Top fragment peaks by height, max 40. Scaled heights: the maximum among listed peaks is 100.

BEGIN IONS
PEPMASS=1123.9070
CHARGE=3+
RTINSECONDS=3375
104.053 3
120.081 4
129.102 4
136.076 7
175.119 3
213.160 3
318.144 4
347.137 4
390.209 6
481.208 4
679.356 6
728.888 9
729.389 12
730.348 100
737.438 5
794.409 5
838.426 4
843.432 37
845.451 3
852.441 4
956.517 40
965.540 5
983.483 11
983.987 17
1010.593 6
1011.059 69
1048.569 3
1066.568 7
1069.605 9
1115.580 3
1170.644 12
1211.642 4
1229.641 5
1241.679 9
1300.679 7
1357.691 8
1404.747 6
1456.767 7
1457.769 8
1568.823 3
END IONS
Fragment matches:
y1 175.12
y3 390.21
y6 730.35
y7 843.43
y8 956.52
y9 1069.61
y10 1170.64
y11 1241.68
y12 1404.75
b2 213.16
b8 852.44
b10 1066.57
b11 1229.64
b12 1300.68
b13 1357.69
b14 1456.77
b10-H2O 1048.57
int(MSQ) 347.14
immonium M 104.05
immonium Y 136.08
b14 isotope 1457.77
Sequences that fit:
1. VLEGPLQDLTYAGVMSQYYATILLPQDQSR (very strong)
PTMs: none | Chemical formula: C151H237N37O48S | Calculated mass: 3368.6962 Da | Mass error: +0.9 ppm | Bonds covered: 16 of 29 | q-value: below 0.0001 | Protein match: Membrane protein insertase YidC (yidC, B2URJ4) | Taxon: Akkermansia muciniphila | Measured neutral mass: 3368.699 Da | Residues whose order the peaks leave open: V1-L2, E3-D8, L9-T10, M15-Y18, P25-D27, Q28-S29

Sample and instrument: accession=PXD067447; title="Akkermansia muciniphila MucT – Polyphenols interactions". Biological source: Akkermansia muciniphila ATCC BAA-835. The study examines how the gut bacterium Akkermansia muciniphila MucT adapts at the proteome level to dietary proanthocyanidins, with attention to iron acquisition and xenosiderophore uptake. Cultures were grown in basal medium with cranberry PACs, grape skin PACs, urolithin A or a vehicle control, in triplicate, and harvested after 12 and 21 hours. Conditions of this sample: strain: MucT (ATCC BAA-835); material: cells; medium: basal medium; treatment: vehicle control; time: 21 h. Enzyme: trypsin. Mass spectrometer: Orbitrap Exploris 480. Fragmentation method: HCD.